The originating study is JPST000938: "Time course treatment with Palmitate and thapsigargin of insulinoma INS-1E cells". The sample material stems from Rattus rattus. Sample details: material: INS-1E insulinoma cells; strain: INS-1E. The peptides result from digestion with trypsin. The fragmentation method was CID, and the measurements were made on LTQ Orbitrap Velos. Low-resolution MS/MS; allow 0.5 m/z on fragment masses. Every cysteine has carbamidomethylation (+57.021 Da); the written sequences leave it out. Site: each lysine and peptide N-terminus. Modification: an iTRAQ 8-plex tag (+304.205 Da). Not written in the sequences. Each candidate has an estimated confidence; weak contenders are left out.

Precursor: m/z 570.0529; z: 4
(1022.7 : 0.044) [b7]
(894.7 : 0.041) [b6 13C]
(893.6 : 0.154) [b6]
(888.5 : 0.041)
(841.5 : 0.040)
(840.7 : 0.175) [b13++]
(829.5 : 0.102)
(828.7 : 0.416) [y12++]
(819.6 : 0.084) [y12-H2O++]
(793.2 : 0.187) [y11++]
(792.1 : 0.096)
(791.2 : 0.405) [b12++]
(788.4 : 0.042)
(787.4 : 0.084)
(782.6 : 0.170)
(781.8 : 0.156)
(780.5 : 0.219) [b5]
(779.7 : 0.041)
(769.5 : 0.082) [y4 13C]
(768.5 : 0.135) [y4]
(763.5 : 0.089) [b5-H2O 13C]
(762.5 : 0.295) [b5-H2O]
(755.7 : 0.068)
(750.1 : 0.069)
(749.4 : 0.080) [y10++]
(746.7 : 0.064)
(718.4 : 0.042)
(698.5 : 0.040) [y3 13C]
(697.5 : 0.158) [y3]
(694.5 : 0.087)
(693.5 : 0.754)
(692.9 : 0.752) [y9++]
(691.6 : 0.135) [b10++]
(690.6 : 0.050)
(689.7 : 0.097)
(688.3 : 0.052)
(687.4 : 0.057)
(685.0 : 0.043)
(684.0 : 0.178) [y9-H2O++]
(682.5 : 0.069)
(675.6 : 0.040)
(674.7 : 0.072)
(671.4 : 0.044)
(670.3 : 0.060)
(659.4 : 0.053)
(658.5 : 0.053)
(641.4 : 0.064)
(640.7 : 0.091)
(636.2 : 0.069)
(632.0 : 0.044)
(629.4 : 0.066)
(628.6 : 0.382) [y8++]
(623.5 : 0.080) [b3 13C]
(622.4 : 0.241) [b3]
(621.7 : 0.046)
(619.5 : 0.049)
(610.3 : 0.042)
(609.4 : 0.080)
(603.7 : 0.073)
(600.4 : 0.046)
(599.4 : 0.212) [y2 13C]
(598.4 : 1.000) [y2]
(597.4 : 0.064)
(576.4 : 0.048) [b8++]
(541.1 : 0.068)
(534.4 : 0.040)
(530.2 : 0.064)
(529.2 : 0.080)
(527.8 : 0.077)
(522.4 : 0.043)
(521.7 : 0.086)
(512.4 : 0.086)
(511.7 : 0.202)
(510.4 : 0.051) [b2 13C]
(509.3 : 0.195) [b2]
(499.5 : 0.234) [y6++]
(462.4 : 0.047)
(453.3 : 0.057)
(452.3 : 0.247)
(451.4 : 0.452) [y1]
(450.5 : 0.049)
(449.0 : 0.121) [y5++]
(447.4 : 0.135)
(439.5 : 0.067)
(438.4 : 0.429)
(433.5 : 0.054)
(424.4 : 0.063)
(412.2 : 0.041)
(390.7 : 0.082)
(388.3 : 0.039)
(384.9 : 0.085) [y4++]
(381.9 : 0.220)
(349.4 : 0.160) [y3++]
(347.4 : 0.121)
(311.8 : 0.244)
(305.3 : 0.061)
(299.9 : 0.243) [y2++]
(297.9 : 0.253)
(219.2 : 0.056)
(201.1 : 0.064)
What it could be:
- M[Oxidation]GIASIEEETQAVM[Oxidation]K: confident
Modifications: oxidation on M1 and oxidation on M14
Precursor error: -1.2 ppm
Matched intensity: 53%
Backbone bonds with an ion: 13 of 14
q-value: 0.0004
Order taken from the database: M1-G2